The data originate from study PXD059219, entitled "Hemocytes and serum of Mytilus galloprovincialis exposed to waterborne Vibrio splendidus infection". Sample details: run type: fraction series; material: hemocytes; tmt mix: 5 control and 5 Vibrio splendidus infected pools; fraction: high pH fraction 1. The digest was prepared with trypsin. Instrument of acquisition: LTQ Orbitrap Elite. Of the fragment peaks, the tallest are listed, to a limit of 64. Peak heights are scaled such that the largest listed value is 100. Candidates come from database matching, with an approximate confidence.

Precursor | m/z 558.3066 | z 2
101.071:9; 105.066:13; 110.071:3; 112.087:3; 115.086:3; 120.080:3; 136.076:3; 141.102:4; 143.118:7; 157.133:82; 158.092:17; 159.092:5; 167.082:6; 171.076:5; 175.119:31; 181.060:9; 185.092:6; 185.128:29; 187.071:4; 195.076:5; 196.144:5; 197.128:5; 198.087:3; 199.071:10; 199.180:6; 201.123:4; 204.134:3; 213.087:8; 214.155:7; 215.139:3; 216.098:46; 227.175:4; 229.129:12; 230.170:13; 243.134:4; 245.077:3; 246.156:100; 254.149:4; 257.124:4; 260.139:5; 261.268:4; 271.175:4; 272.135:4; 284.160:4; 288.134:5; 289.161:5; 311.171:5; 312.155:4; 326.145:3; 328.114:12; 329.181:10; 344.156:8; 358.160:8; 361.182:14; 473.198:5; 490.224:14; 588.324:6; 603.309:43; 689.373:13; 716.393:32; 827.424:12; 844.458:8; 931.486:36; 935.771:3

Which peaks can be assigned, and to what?
y1	175.119
y2	246.156
y3	361.182
y4	490.224
y5	603.309
y6	716.393
y7	844.458
y8	931.486
b2	185.128
y1-NH3	158.092
y2-NH3	229.129
y3-NH3	344.156
y4-NH3	473.198
y7-NH3	827.424
b3-H2O	254.149
a2	157.133
int. DA	187.071
int. SQ-H2O	198.087
int. IL-CO	199.180
int. LS	201.123
int. LE-CO	215.139
int. SQ	216.098
int. IL	227.175
int. LE	243.134
int. ED	245.077
int. LSQ-H2O	311.171
int. LSQ	329.181
int. LED	358.160
imm(Q)	101.071
imm(R-NH3)	112.087

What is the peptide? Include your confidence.
ALSQILEDAR
Confidence: almost certain

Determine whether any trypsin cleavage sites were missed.
None present.

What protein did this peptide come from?
Vinculin (MGAL_10B058989, A0A8B6BJ49), residues 296 to 305 (not unique: other genes encoding it, 1).

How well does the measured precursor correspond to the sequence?
The theoretical value, m/z 558.3064, yields a relative error of +0.4 ppm.